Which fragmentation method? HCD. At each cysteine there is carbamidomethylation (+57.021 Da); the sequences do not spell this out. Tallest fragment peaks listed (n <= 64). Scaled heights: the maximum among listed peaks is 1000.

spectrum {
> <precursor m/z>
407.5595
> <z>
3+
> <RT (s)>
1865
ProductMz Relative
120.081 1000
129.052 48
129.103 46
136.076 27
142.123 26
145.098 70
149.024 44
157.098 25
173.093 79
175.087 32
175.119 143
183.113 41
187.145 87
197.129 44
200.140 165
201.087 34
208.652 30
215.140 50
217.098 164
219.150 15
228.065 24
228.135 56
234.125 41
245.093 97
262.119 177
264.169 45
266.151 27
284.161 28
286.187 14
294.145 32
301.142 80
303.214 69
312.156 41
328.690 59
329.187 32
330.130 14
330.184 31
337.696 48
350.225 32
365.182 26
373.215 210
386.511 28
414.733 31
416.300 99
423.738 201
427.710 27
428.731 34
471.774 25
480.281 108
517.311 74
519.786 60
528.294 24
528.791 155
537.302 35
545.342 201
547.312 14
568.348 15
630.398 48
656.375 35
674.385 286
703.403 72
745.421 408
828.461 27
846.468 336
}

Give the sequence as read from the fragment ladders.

With m/z 407.5595 and charge 3+, the precursor has a neutral mass of 1219.657 Da.

For the y series, read from the C-terminus and start from water plus a proton (19.018):
y1 175.119: +156.101 = R
y2 303.214: +128.095 = K
y3 416.300: +113.086 = L/I
y4 545.342: +129.042 = E
y5 674.385: +129.043 = E
y6 745.421: +71.036 = A
y7 846.468: +101.047 = T
From the final y ion to the full peptide (MH+): 374.20 = a gap (residues unknown)

The steps fix <gap 374.20>TAEELKR, where a mass stands for residues that they leave open. L = Leu or Ile.

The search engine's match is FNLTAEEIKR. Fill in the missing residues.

FNL accounts for the 374.20 gap (calc. 374.195).
Peptide mass: 1219.656 Da (calculated).

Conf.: near certain, 99%
Explained peaks:
m/z 120.08: imm(F)
m/z 145.10: internal TA-28
m/z 173.09: internal TA
m/z 175.12: y_1
m/z 187.15: internal LT-28
m/z 197.13: internal LT-18
m/z 200.14: y_3-17(2+)
m/z 201.09: internal AE
m/z 208.65: y_3(2+)
m/z 215.14: internal LT
m/z 228.14: internal NL
m/z 234.13: a_2
m/z 245.09: b_2-17
m/z 262.12: b_2
m/z 264.17: y_4-18(2+)
m/z 286.19: y_2-17
m/z 303.21: y_2
m/z 328.69: y_5-18(2+)
m/z 330.13: internal AEE
m/z 337.70: y_5(2+)
m/z 373.22: y_6(2+)
m/z 414.73: y_7-18(2+)
m/z 416.30: y_3
m/z 423.74: y_7(2+)
m/z 480.28: y_8(2+)
m/z 528.29: y_9-18(2+)
m/z 528.79: y_9-17(2+)
m/z 537.30: y_9(2+)
m/z 545.34: y_4
m/z 656.38: y_5-18
m/z 674.39: y_5
m/z 745.42: y_6
m/z 828.46: y_7-18
m/z 846.47: y_7